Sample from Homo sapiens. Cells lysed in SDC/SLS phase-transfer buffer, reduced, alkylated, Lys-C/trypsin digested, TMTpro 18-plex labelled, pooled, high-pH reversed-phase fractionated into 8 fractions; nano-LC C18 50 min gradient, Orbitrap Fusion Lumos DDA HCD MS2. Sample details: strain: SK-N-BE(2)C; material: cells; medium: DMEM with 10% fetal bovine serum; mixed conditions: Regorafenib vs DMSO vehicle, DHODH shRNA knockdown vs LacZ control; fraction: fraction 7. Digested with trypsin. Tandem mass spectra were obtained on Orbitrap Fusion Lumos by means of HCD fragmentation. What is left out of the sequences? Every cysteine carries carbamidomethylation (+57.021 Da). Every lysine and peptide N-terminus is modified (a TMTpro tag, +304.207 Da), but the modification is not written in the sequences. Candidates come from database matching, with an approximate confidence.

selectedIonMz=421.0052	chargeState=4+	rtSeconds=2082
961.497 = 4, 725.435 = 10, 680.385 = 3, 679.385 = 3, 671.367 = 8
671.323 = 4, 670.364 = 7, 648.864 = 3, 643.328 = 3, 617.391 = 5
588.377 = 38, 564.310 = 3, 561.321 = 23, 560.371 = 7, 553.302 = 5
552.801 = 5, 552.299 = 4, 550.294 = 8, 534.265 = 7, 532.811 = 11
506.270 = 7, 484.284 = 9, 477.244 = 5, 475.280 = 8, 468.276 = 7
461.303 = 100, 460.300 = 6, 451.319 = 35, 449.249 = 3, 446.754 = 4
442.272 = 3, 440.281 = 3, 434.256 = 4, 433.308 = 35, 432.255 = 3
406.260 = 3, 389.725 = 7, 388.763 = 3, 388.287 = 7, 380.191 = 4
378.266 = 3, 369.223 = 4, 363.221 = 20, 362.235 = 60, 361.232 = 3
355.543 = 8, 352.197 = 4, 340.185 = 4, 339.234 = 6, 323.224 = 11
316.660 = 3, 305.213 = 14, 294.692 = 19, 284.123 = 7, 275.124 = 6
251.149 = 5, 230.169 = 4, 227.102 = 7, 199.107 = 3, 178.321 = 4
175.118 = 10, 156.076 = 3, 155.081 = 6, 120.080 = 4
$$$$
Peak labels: [(155.081, "GP internal"), (199.107, "PE-CO internal"), (227.102, "PE internal"), (251.149, "LH internal"), (275.124, "HH internal"), (284.123, "GPE internal"), (294.692, "y2++"), (305.213, "intact tag"), (340.185, "PEL internal"), (355.543, "y6+++"), (362.235, "b1"), (363.221, "y3++"), (380.191, "ELH internal"), (433.308, "a2"), (451.319, "y1"), (461.303, "b2"), (475.280, "y5-H2O++"), (477.244, "PELH internal"), (484.284, "y5++"), (532.811, "y6++"), (560.371, "b3"), (561.321, "y7++"), (588.377, "y2"), (617.391, "b4"), (725.435, "y3")]
Suggested sequence: GVVGPELHHK (prob. 0.99)
Bonds covered: 8 of 9
Protein's organism: Homo sapiens
Observed mass: 1679.992 Da